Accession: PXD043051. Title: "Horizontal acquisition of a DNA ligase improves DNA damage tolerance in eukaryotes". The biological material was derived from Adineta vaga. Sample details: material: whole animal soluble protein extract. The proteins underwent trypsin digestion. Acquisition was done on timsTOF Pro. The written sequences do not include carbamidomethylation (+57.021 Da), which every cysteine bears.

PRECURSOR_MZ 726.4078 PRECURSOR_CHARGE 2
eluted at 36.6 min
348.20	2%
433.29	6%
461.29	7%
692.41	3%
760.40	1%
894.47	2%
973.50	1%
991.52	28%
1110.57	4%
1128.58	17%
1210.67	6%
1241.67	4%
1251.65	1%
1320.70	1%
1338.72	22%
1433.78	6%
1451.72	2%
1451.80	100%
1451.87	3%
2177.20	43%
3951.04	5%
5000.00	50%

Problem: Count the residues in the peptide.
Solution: Its length is 12 residues.

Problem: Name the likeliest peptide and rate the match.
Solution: IPIHPSDEFLKR
Probability correct: 99%
Lower-ranked matches: none

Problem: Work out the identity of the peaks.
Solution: 692.41 (y5); 894.47 (y7); 991.52 (y8); 1128.58 (y9); 1241.67 (y10); 1338.72 (y11); 461.29 (b4); 760.40 (b7); 973.50 (y8-H2O); 1110.57 (y9-H2O); 1320.70 (y11-H2O); 433.29 (a4); 1451.80 (precursor); 348.20 (internal PIH)

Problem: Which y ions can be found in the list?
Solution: y5, y7, y8, y9, y10 and y11.

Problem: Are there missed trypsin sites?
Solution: The count is 1, after K11.